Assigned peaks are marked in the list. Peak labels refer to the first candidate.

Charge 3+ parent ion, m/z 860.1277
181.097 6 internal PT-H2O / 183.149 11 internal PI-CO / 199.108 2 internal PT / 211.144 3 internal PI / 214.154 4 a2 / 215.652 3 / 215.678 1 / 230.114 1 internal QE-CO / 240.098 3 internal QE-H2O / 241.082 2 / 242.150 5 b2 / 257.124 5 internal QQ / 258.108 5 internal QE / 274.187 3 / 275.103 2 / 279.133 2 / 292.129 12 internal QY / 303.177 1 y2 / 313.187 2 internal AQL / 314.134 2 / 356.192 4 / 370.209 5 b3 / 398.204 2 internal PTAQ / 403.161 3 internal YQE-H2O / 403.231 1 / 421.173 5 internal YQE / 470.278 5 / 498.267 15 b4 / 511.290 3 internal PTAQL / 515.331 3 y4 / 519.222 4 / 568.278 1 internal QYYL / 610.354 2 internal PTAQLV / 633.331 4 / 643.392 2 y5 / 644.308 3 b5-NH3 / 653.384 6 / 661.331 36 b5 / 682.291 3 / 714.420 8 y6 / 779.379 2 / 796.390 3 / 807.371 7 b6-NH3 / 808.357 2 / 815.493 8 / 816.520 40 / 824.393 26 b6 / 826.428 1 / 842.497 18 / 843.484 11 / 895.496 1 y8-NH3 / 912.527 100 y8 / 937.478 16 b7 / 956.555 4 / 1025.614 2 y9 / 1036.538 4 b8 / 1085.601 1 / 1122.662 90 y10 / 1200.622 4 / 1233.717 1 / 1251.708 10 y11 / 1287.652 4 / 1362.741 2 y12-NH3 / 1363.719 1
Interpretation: [Carbamidomethyl]-LAQQYYLVYQEPIPTAQLVQR
Confidence: 0.75

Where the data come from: The sample was obtained from Mus musculus. Conditions of this sample: strain: C57BL/6; material: knee joint cartilage; health: osteoarthritis (anterior cruciate ligament transection). Protease for the digest: trypsin. Instrument: Q Exactive HF.